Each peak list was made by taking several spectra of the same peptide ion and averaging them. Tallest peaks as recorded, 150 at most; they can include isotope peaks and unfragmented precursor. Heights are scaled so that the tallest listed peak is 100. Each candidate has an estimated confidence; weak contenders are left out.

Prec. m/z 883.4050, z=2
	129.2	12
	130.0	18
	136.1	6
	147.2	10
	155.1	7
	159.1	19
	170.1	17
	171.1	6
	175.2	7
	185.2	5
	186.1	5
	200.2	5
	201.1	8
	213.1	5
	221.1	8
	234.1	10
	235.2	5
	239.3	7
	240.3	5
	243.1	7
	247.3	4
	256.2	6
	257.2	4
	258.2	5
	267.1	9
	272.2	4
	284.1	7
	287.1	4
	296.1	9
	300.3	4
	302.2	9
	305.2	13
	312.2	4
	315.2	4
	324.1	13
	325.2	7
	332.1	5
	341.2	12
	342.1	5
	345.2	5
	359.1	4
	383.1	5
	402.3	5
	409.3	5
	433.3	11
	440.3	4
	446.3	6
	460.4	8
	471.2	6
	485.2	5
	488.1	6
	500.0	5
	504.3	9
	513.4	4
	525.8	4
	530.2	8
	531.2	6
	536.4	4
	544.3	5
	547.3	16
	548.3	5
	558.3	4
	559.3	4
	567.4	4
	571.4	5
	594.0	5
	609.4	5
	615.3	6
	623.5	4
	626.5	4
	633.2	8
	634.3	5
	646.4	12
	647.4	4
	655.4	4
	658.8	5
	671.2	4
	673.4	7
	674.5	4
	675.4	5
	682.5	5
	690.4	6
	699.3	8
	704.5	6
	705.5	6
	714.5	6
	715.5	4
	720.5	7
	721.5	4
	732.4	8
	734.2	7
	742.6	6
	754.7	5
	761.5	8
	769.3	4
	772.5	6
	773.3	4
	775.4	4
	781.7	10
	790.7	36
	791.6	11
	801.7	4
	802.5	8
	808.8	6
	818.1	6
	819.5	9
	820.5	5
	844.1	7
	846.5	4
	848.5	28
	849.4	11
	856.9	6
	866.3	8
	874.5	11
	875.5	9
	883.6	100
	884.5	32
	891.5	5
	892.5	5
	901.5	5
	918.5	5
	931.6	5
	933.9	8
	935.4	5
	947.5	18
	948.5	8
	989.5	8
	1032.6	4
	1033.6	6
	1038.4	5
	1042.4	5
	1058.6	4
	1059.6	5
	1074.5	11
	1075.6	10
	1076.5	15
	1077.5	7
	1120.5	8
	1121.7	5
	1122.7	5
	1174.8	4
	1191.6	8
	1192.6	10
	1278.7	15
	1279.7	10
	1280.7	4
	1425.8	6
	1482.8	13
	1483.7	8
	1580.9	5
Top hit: WPGFSDEVSDVNQASK
Match probability: 99%
Other contenders: none close
Mods: none
Elemental formula: C77H112N20O28
Monoisotopic mass: 1764.7955 Da
Intensity explained: 30%
Bond coverage: 15 of 15
Stretches of unproven order: none
Fragment ions: 790.7 -> y15++; 848.5 -> y8; 947.5 -> y9; 547.3 -> y5; 1278.7 -> y12; 1076.5 -> y10; 305.2 -> y3; 1482.8 -> y14; 646.4 -> y6; 129.2 -> y1-H2O; 341.2 -> b3; 849.4 -> y8 isotope; 433.3 -> y4; 874.5 -> precursor-H2O++; 1279.7 -> y12 isotope; 234.1 -> y2; 147.2 -> y1; 819.5 -> b7; 1483.7 -> y14 isotope; 948.5 -> y9 isotope; 1120.5 -> b10; 761.5 -> y7; 1191.6 -> y11; 1077.5 -> y10 isotope; 284.1 -> b2; 1425.8 -> y13; 256.2 -> a2; 690.4 -> b6; 918.5 -> b8; 820.5 -> b7 isotope; 1121.7 -> b10 isotope; 548.3 -> y5 isotope; 647.4 -> y6 isotope

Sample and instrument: This sample is of Zea mays origin. Dissociation method: HCD. Expect fragment mass errors of up to 0.5 m/z.